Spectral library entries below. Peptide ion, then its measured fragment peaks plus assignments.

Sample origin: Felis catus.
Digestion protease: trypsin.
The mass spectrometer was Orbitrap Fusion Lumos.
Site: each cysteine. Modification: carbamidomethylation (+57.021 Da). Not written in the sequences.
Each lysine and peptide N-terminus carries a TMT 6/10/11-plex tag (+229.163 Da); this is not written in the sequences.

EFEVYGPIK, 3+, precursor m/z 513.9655
110.071 Th, 7
120.080 Th, 22 "F immonium"
124.086 Th, 7
136.075 Th, 48 "Y immonium"
155.081 Th, 20
159.091 Th, 6
175.118 Th, 8
183.148 Th, 8
199.107 Th, 8
212.102 Th, 6
227.101 Th, 6
230.169 Th, 40 "cleaved tag"
292.683 Th, 8
293.709 Th, 19 "y3^2+"
301.206 Th, 5
301.242 Th, 6
329.237 Th, 17
357.207 Th, 9
358.228 Th, 6
359.212 Th, 8 "b1"
366.209 Th, 34
369.721 Th, 7
376.274 Th, 57 "y1"
394.719 Th, 5
401.270 Th, 14
423.233 Th, 16
429.264 Th, 58
442.321 Th, 55
442.747 Th, 9
443.246 Th, 37
465.236 Th, 22
489.358 Th, 26 "y2"
505.316 Th, 30
506.279 Th, 8 "b2"
522.302 Th, 6
527.410 Th, 9
542.348 Th, 37
555.404 Th, 100
579.322 Th, 38
586.410 Th, 24 "y3"
607.326 Th, 7 "a3"
616.349 Th, 9
626.477 Th, 9
634.358 Th, 18
635.321 Th, 66 "b3"
643.431 Th, 16 "y4"
650.359 Th, 22
654.472 Th, 58
656.388 Th, 18
706.394 Th, 8 "a4"
721.396 Th, 16
731.410 Th, 26
733.409 Th, 10
734.388 Th, 46 "b4"
761.377 Th, 11
788.431 Th, 48
806.494 Th, 6 "y5"
808.543 Th, 7
832.411 Th, 17
885.482 Th, 22
897.451 Th, 7 "b5"
929.464 Th, 24
954.471 Th, 7 "b6"
955.464 Th, 10
Estimated probability: 99%

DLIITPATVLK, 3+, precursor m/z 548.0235
120.080 Th, 11
136.075 Th, 5
141.102 Th, 8 "internal PA-28"
155.117 Th, 2
169.097 Th, 13 "internal PA"
173.128 Th, 8 "internal TV-28"
192.101 Th, 4
197.128 Th, 2
199.107 Th, 3 "internal TP"
201.123 Th, 4 "internal TV"
230.170 Th, 14 "cleaved tag"
237.122 Th, 2
252.134 Th, 28 "internal TPA-18"
270.144 Th, 13 "internal TPA"
323.207 Th, 4
345.196 Th, 9 "b1"
348.154 Th, 5
351.202 Th, 3
353.182 Th, 3
371.755 Th, 2 "y5-18^2+"
375.272 Th, 2
376.275 Th, 68 "y1"
384.246 Th, 12
393.252 Th, 8
418.774 Th, 3
420.281 Th, 12 "y6-18^2+"
429.286 Th, 6 "y6^2+"
433.297 Th, 6
447.312 Th, 2
449.279 Th, 2
458.280 Th, 32 "b2"
488.355 Th, 3
489.359 Th, 100 "y2"
505.227 Th, 15
506.316 Th, 2
543.369 Th, 9 "a3"
570.364 Th, 3
571.364 Th, 74 "b3"
577.354 Th, 4
579.295 Th, 2
588.427 Th, 25 "y3"
602.371 Th, 3
656.453 Th, 4 "a4"
662.406 Th, 2
671.463 Th, 3 "y4-18"
684.448 Th, 65 "b4"
689.474 Th, 33 "y4"
713.438 Th, 3
717.354 Th, 2
741.471 Th, 11
742.358 Th, 4
742.497 Th, 6 "y5-18"
749.436 Th, 2
757.428 Th, 3
757.502 Th, 3 "a5"
760.510 Th, 12 "y5"
767.485 Th, 23 "b5-18"
784.493 Th, 2
785.495 Th, 71 "b5"
839.553 Th, 10 "y6-18"
857.563 Th, 16 "y6"
953.584 Th, 6 "b7"
1036.621 Th, 15 "b8-18"
1054.629 Th, 4 "b8"
Estimated probability: 99%

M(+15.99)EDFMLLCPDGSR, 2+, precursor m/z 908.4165
101.071 Th, 2
102.054 Th, 1 "E immonium"
110.071 Th, 3
110.368 Th, 2
110.775 Th, 2
112.086 Th, 2 "R-17 immonium"
120.080 Th, 4 "F immonium"
124.315 Th, 2
133.042 Th, 3 "C(cam) immonium"
136.075 Th, 4
152.315 Th, 2
158.092 Th, 2 "y1-17"
175.118 Th, 7 "y1"
176.159 Th, 2
178.239 Th, 4
186.085 Th, 2
230.076 Th, 3
230.169 Th, 23 "cleaved tag"
237.790 Th, 2
314.581 Th, 2
315.258 Th, 3
319.171 Th, 29 "y3"
342.233 Th, 2
343.203 Th, 2
343.254 Th, 3
368.727 Th, 2
376.274 Th, 7
377.204 Th, 2 "b1"
393.140 Th, 3
400.270 Th, 5
400.771 Th, 8
444.303 Th, 3
447.563 Th, 2
527.692 Th, 2
531.250 Th, 3 "y5"
540.284 Th, 4
557.274 Th, 11 "b3-64"
581.802 Th, 6
642.398 Th, 4
691.280 Th, 5 "y6"
704.339 Th, 4 "b4-64"
706.395 Th, 11
804.363 Th, 3 "y7"
807.442 Th, 5
833.396 Th, 14
835.383 Th, 8 "b5-64"
867.405 Th, 5
876.414 Th, 100 "p-64^2+"
880.494 Th, 5
899.397 Th, 3
920.473 Th, 4
948.466 Th, 10 "b6-64"
1061.550 Th, 11 "b7-64"
1195.550 Th, 9 "y10"
1221.570 Th, 4
1310.584 Th, 4 "y11"
1404.247 Th, 3
1433.649 Th, 4
1439.640 Th, 3
1522.652 Th, 3
1594.695 Th, 3
1596.693 Th, 3
1657.691 Th, 4
Estimated probability: 99%

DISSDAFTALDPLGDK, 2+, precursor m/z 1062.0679
103.587 Th, 4
109.302 Th, 3
119.556 Th, 4
120.080 Th, 4 "F immonium"
125.753 Th, 4
140.118 Th, 4
147.624 Th, 4
148.966 Th, 4
153.612 Th, 4
168.370 Th, 4
172.060 Th, 5
178.239 Th, 14
182.529 Th, 5
199.178 Th, 4
199.565 Th, 4
230.170 Th, 39 "cleaved tag"
235.485 Th, 5
248.180 Th, 5
278.910 Th, 6
304.752 Th, 5
306.728 Th, 5
345.197 Th, 36 "b1"
365.766 Th, 5
374.687 Th, 5
376.275 Th, 51 "y1"
430.285 Th, 8 "a2"
458.281 Th, 10 "b2"
486.061 Th, 7
491.299 Th, 8 "y2"
504.611 Th, 6
508.882 Th, 7
548.323 Th, 20 "y3"
661.409 Th, 8 "y4"
747.371 Th, 55 "b5"
758.459 Th, 100 "y5"
818.410 Th, 17 "b6"
846.791 Th, 6
873.492 Th, 9 "y6"
924.781 Th, 5
937.479 Th, 8 "a7"
965.476 Th, 18 "b7"
1066.520 Th, 11 "b8"
1158.659 Th, 7 "y9"
1250.638 Th, 8 "b10"
1365.671 Th, 32 "b11"
1777.886 Th, 8
Estimated probability: 99%